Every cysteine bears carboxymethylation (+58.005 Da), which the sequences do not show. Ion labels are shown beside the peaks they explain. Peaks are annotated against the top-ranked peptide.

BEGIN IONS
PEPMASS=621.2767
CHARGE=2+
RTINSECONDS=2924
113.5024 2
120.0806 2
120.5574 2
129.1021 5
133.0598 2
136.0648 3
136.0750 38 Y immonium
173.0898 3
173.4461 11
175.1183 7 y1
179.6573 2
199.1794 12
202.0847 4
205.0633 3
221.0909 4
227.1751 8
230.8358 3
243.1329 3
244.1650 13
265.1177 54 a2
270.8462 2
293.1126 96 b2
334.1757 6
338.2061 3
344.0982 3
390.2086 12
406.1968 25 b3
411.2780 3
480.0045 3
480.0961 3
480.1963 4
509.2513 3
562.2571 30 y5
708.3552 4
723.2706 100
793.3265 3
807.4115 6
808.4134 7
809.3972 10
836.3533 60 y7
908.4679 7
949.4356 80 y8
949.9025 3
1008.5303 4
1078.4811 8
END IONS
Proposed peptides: {"EYLCLDNSAR": "60%", "EYLLCDNSAR": "15%", "YELCLDNSAR": "15%"}
These differ by one swap of neighbours.
Precursor neutral mass: 1240.539 Da

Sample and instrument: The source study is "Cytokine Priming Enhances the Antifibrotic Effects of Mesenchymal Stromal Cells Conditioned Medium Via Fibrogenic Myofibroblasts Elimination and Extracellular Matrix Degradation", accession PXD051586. The sample was prepared from Homo sapiens. Recorded for this sample: strain: adipose-derived mesenchymal stromal cells; material: conditioned medium; treatment: none (resting); extract: proteins retained on 3 kDa filter. Protein cleavage by trypsin. Note that the instrument was Orbitrap Fusion.